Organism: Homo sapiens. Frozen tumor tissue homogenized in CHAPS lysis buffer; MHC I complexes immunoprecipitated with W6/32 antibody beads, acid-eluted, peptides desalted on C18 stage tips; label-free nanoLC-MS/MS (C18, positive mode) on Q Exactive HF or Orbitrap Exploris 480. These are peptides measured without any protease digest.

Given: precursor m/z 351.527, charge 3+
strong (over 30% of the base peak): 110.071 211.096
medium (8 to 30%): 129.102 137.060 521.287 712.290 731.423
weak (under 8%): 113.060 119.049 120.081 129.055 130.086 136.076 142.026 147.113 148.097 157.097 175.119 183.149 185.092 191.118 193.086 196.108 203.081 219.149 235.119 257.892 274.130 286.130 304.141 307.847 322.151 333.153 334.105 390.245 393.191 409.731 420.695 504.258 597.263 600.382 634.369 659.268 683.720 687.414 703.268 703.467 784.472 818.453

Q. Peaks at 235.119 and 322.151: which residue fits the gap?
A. The separation is 87.032, consistent with serine (S) at residue mass 87.032.

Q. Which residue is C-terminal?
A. Methionine [M].

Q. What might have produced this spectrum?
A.
1. HPSPLKRSM, 0.99

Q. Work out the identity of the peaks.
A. imm(H) 110.071, y6 731.423, y4 521.287, b2 235.119, y5 634.369, y7 818.453, b3 322.151, y3 393.191, y7²⁺ 409.731, b3-H2O 304.141, y4-NH3 504.258

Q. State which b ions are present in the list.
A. b2 and b3.